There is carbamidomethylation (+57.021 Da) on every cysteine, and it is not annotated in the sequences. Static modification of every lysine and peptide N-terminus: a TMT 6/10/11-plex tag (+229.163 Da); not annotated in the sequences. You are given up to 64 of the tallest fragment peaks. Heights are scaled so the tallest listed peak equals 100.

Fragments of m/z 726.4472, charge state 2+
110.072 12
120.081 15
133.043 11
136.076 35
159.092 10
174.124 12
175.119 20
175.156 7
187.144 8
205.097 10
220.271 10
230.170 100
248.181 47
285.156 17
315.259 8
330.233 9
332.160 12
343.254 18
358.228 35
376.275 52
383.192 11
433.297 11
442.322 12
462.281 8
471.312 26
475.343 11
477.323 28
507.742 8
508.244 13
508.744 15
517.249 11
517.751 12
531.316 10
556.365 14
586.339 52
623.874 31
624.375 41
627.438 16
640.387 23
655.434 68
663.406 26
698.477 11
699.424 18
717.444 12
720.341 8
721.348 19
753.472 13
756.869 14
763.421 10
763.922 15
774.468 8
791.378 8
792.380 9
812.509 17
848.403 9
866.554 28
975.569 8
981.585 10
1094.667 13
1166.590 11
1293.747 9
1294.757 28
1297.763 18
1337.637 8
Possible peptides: {"QLDLLYTK": "high, 99%"}
Elemental formula: C62[13C]8H116N12[15N]2O18
Error: -0.2 ppm
Matched intensity: 40%
Backbone bonds with an ion: 7 of 7
What each peak is: Imm-Y 136.076; cleaved tag 230.170; a1 330.233; b1 358.228; y1 376.275; b2 471.312; y2 477.323; b3 586.339; y3 640.387; b4 699.424; precursor-H2O 2+ 717.444; y4 753.472; b5 812.509; y5 866.554; b6 975.569; y6 981.585; y7 1094.667

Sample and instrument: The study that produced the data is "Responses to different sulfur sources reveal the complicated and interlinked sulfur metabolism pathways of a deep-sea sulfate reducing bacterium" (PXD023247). The biological source of the sample is Oceanidesulfovibrio marinus. Experimental condition: run type: fraction series; strain: CS1; material: cells. Enzyme: trypsin. Acquisition: HCD on Q Exactive Plus.